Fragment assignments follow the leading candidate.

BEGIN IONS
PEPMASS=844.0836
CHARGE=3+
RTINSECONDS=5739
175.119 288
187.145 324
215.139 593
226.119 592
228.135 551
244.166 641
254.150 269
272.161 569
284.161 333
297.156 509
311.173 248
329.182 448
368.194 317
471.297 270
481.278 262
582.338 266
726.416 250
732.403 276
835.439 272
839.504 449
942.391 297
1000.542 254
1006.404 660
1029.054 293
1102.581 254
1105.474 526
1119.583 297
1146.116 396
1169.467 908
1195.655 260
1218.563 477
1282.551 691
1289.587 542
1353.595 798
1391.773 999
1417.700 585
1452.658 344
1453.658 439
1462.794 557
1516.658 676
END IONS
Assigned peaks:
y8: 1169.467
y10: 1353.595
y9: 1282.551
y11: 1516.658
y7: 1006.404
int. GLT: 272.161
b3: 228.135
y10-CH4SO: 1289.587
y8-CH4SO: 1105.474
b4: 329.182
y11-CH4SO 13C: 1453.658
y11-CH4SO: 1452.658
b5-H2O: 368.194
int. GLT-H2O: 254.150
b6-H2O: 481.278
b4-H2O: 311.173
Shortlist: {"GGLTGLTLTSLYALYNNW[Dioxidation]EHM[Oxidation]K": "very low, 35%", "something else": "moderate, 65%"}
Measured neutral mass: 2529.229 Da

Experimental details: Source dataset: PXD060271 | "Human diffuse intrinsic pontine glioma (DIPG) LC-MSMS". Taxon: Homo sapiens. Digestion was done with trypsin. Measured on Q Exactive HF (HCD).